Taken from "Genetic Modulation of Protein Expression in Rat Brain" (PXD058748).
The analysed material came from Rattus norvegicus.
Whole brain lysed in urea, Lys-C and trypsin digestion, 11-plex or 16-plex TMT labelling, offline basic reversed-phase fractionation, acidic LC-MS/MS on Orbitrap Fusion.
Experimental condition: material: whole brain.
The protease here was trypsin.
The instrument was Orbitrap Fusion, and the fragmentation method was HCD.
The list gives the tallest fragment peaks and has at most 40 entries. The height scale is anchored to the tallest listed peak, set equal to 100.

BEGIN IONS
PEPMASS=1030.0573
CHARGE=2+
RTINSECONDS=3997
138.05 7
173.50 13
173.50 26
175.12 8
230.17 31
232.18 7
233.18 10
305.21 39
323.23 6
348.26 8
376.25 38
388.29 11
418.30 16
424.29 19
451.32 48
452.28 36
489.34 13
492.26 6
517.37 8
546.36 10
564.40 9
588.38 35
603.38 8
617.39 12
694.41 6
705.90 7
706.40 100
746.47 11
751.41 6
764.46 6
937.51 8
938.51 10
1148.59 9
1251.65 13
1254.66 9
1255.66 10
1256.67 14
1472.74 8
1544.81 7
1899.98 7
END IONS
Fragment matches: 451.32 -> y1, 305.21 -> tag ion, 376.25 -> b1, 588.38 -> y2, 489.34 -> b2, 617.39 -> b4, 546.36 -> b3, 938.51 -> y5 M+1, 937.51 -> y5, 348.26 -> a1, 764.46 -> b5
Ranked matches:
1) [TMTpro]-AIGAFTAADSFDHK[TMTpro] 0.99
PTMs: a TMTpro tag on the N-terminus and a TMTpro tag on K14; Monoisotopic mass: 2058.1031 Da; Backbone bonds with an ion: 8 of 13; Protein match: Parvalbumin alpha (Pvalb, P02625); Protein positions: 15-28; Protein's organism: Rattus norvegicus; Order not shown by the fragments: T6-D9, S10-D12